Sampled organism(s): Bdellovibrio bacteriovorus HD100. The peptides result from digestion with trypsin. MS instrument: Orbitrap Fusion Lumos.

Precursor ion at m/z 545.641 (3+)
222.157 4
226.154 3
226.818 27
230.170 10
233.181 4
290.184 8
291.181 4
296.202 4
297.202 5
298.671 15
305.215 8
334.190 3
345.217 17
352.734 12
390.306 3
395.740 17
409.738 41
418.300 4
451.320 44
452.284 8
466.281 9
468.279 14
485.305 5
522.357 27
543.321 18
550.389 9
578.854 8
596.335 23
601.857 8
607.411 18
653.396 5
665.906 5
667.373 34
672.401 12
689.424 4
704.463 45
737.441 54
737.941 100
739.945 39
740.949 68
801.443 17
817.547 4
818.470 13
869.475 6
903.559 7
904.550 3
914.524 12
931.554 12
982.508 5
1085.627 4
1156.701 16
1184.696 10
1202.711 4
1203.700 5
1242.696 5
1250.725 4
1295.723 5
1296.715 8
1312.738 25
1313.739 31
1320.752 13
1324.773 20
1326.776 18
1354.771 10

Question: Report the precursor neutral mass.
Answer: That works out to 1633.901 Da: (m/z − 1.00728) × 3.

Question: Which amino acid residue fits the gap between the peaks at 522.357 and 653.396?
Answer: Between the peaks lies a gap of 131.039, matching methionine (M), for which the residue mass is 131.040.

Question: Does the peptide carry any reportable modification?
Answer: Yes. Present: a TMTpro tag on the N-terminus and a TMTpro tag on K9.

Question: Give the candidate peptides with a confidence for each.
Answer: [TMTpro]-YQAVTDMAK[TMTpro] (confidence 99%)

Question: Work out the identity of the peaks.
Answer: whole tag at 305.215, y1 at 451.320, b1 at 468.279, y2 at 522.357, b2 at 596.335, y3 at 653.396, b3 at 667.373, y5 at 869.475, b6 at 982.508
Further peaks fit a co-eluting peptide: [TMTpro]-LRDELPGVK[TMTpro], charge 3, m/z 545.67; its peaks: y2 at 550.389, y3 at 607.411, b3 at 689.424, y4 at 704.463, y5 at 817.547, b4 at 818.470, b5 at 931.554, b7 at 1085.627, b8 at 1184.696